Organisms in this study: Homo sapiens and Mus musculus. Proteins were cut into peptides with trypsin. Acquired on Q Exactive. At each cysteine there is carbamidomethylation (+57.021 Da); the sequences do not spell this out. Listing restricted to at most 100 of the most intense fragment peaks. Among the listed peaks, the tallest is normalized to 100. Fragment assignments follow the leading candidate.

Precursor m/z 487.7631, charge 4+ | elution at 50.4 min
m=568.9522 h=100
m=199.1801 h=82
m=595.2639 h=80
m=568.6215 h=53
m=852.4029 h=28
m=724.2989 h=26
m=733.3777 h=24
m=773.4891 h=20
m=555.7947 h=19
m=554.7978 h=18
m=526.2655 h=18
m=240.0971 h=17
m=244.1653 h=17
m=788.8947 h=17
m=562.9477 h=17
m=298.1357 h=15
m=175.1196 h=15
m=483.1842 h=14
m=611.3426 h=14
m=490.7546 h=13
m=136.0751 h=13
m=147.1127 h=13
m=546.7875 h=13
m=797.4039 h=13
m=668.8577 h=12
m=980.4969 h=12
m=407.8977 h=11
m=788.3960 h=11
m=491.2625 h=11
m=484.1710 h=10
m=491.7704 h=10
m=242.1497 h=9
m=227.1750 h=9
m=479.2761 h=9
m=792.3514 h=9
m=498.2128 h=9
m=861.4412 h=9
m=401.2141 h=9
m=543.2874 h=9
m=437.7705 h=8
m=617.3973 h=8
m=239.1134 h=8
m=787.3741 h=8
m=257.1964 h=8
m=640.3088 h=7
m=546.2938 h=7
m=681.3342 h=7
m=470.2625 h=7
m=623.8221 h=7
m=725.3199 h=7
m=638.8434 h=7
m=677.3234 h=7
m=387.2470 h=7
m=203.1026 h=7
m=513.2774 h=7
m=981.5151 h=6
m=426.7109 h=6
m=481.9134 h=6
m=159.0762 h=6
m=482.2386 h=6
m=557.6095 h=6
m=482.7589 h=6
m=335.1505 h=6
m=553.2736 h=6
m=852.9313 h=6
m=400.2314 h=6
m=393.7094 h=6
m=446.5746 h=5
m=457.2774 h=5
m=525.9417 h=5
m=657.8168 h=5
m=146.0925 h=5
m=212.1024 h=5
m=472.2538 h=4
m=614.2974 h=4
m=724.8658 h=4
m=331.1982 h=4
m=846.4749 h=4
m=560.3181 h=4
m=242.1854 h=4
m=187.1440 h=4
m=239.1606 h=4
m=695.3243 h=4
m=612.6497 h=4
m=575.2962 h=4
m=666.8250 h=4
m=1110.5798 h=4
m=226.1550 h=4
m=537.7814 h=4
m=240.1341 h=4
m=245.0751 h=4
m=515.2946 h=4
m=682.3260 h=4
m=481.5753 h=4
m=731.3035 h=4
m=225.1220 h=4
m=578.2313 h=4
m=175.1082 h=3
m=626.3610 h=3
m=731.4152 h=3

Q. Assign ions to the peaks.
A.
mz,ion
136.08,Imm-Y
175.12,y1
199.18,a2
227.18,b2
242.15,IQ internal
242.19,IK internal
245.08,ED internal
257.20,KK internal
298.14,y4++
335.15,y2
407.90,y9+++
426.71,y6++
482.24,y7-NH3++
490.75,y7++
498.21,y3
546.29,y8-NH3++
554.80,y8++
578.23,y4-NH3
595.26,y4
611.34,y9++
668.86,y10++
724.30,y5
724.87,y11-NH3++
733.38,y11++
788.40,y12-H2O++
788.89,y12-NH3++
797.40,y12++
852.40,y6
852.93,y13-NH3++
861.44,y13++
980.50,y7

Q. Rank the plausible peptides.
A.
- LIQQEDIKKKEPYCR, high

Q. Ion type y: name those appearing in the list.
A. y1, y2, y3, y4, y5, y6, y7, y8, y9, y10, y11, y12 and y13.